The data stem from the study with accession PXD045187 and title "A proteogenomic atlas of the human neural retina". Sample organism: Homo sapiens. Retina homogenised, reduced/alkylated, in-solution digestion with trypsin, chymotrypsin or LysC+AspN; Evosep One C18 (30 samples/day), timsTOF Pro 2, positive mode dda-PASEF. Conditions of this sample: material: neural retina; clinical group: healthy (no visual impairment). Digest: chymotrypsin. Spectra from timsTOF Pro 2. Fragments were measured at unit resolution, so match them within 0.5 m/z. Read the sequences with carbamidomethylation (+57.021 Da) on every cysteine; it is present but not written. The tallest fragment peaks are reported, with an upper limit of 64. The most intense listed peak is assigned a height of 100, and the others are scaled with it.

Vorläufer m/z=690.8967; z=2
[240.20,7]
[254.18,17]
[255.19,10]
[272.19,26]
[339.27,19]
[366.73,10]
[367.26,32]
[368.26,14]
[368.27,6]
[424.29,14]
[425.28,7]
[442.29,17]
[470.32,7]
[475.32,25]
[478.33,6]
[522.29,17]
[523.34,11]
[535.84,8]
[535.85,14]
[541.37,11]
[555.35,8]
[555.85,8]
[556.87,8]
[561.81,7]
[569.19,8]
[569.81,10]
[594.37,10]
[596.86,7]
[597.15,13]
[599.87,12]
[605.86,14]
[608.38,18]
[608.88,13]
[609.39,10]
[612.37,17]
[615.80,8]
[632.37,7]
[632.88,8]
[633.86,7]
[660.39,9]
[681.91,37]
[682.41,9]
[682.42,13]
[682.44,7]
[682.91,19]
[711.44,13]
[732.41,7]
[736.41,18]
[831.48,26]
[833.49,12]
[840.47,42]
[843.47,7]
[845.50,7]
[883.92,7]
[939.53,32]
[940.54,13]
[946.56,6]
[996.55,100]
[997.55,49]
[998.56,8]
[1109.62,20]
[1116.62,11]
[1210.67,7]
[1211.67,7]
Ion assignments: 254.18 b3-H2O+, 272.19 b3+, 367.26 b4-H2O+, 424.29 b5-H2O+, 442.29 b5+, 470.32 y8++, 475.32 y4+, 541.37 b6+, 555.35 y10++, 594.37 y5-H2O+, 596.86 y11-H2O++, 605.86 y11++, 608.38 b12++, 612.37 y5+, 632.37 y12-H2O++, 681.91 precursor-H2O++, 711.44 y6+, 840.47 y7+, 939.53 y8+, 940.54 y8+ isotope, 996.55 y9+, 997.55 y9+ isotope, 1109.62 y10+, 1116.62 b11+, 1210.67 y11+
Assignment: VATLGVEVHPLVF, 99%
Mods: none | Chemical formula: C66H105N15O17 | Backbone bonds with an ion: 10 of 12 | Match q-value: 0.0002 | Species: Homo sapiens